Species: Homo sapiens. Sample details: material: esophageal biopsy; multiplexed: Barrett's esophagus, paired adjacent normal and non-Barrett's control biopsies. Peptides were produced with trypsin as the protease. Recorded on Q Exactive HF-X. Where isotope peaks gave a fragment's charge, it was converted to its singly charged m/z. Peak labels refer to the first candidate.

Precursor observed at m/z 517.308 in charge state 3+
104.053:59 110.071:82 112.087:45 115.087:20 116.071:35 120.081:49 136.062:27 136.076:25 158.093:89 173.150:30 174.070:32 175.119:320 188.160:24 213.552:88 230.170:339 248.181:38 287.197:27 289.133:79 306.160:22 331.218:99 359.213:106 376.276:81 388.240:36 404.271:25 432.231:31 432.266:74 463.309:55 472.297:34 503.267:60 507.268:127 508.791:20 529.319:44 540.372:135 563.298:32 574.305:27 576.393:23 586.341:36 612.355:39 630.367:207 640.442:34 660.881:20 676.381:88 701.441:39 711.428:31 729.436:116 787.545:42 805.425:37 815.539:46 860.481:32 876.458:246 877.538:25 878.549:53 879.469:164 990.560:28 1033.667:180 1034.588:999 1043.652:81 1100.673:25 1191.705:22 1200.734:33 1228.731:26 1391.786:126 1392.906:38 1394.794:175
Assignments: 175.119 y1+; 507.268 y4+; 1191.705 y8+; 359.213 b1+; 815.539 b3+; 1043.652 b5+; 1100.673 b6+; 1228.731 b7+; 158.093 y1-NH3+; 331.218 a1+; 787.545 a3+; 1200.734 a7+; 112.087 imm(R-NH3); 120.081 imm(F); 230.170 intact tag
Assignment: [TMT6plex]-EVK[TMT6plex]IDGQFR
Posterior probability: 99%
Other candidates: none found
PTMs: a TMT 6/10/11-plex tag on the N-terminus and a TMT 6/10/11-plex tag on K3
Chemical formula: C64[13C]8H118N16[15N]2O19
Monoisotopic mass: 1548.9030 Da
Backbone bonds with an ion: 6 of 8
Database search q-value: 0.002
Order taken from the database: V2-K3, I4-D5